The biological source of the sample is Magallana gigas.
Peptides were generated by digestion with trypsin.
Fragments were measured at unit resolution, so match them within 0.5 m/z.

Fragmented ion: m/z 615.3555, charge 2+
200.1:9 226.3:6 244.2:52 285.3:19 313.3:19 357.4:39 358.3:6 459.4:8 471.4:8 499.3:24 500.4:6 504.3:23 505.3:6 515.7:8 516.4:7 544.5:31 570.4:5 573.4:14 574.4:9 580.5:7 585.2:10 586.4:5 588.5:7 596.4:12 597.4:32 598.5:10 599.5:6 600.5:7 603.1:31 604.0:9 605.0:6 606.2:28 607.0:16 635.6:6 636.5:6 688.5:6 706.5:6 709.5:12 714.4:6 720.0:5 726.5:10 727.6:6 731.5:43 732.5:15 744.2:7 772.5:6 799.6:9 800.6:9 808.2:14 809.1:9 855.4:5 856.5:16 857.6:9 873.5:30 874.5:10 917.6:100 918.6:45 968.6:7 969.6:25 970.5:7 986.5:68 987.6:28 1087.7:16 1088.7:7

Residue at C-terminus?
Lysine [K].

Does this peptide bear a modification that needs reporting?
Negative.

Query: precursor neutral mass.
By the relation M = (m/z − 1.00728) × 2, M is 1228.696 Da.

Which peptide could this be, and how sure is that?
AAGLWNLFLPK (confidence 0.99)

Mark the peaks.
b3+ 200.1, y2-H2O+ 226.3, y2+ 244.2, a4+ 285.3, b4+ 313.3, y3+ 357.4, y3+ isotope 358.3, y7++ 459.4, a5+ 471.4, b5+ 499.3, b5+ isotope 500.4, y4+ 504.3, y4+ isotope 505.3, y9++ 544.5, b6-NH3+ 596.4, y5-NH3+ 600.5, parent-H2O++ 606.2, b7-NH3+ 709.5, y6-NH3+ 714.4, b7+ 726.5, y6+ 731.5, y6+ isotope 732.5, b8-NH3+ 856.5, b8-NH3+ isotope 857.6, b8+ 873.5, b8+ isotope 874.5, y7+ 917.6, y7+ isotope 918.6, b9-H2O+ 968.6, b9-NH3+ 969.6, b9-NH3+ isotope 970.5, b9+ 986.5, b9+ isotope 987.6, y9+ 1087.7, y9+ isotope 1088.7

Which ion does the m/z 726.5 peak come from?
The m/z 726.5 peak is b7+, meaning the first 7 residues (AAGLWNL), charge 1+.

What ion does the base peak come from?
The ion y7+ accounts for m/z 917.6: the last 7 residues (WNLFLPK), charge 1+.